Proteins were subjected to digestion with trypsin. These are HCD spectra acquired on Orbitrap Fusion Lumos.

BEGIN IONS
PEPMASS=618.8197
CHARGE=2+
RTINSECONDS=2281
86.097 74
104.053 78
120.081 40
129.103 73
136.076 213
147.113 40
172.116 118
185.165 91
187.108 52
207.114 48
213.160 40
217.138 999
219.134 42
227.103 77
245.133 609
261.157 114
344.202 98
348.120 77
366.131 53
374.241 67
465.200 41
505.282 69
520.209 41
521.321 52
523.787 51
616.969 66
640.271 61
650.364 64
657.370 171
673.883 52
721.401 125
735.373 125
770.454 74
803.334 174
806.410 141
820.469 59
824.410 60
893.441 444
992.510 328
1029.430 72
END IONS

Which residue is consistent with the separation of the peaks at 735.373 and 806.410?
The peaks are 71.037 apart, matching alanine (A) with residue mass 71.037.

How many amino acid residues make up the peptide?
Length: 11 residues.

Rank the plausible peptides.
{"MLVSATEMINK": "almost certain"}

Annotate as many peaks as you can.
y1 (147.113); y2 (261.157); y3 (374.241); y4 (505.282); y6 (735.373); y7 (806.410); y8 (893.441); y9 (992.510); b2 (245.133); b3 (344.202); y1-18 (129.103); a2 (217.138); internal LV-28 (185.165); internal VS (187.108); internal LV (213.160); imm. L/I (86.097); imm. M (104.053)
Probably mixed in: DSYVIPNTGLR, charge 2, m/z 617.82; its peaks: b3 (366.131); b4 (465.200); y6 (657.370); y7 (770.454)